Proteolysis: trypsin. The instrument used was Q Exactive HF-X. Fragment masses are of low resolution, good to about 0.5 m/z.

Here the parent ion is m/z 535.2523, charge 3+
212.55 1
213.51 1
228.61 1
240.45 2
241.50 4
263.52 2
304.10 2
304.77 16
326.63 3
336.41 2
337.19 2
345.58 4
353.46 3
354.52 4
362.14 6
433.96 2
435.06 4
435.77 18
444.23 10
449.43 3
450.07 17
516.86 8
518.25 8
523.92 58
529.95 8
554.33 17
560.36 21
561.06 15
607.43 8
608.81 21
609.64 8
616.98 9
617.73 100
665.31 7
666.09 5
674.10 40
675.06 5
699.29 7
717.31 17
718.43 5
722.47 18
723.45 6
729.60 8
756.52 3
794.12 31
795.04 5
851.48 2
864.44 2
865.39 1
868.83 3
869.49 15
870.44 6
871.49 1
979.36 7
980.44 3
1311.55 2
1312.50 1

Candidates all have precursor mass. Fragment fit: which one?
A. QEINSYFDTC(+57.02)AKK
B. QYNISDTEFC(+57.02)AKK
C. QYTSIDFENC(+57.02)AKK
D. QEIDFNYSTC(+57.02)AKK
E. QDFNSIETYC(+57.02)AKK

It is A, QEINSYFDTC(+57.02)AKK. b and y ions that find a matching peak: 11 for A, 2 for B, 2 for C, 5 for D and 3 for E.

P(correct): 99%
Peak assignments: 607.43 [y5], 722.47 [y6], 869.49 [y7], 516.86 [y8²⁺], 560.36 [y9²⁺], 617.73 [y10²⁺], 674.10 [y11²⁺], 554.33 [b5-H2O], 717.31 [b6-H2O], 864.44 [b7-H2O], 729.60 [b12²⁺ or y12-H2O²⁺], 723.45 [y6 iso1], 865.39 [b7-H2O iso1], 870.44 [y7 iso1]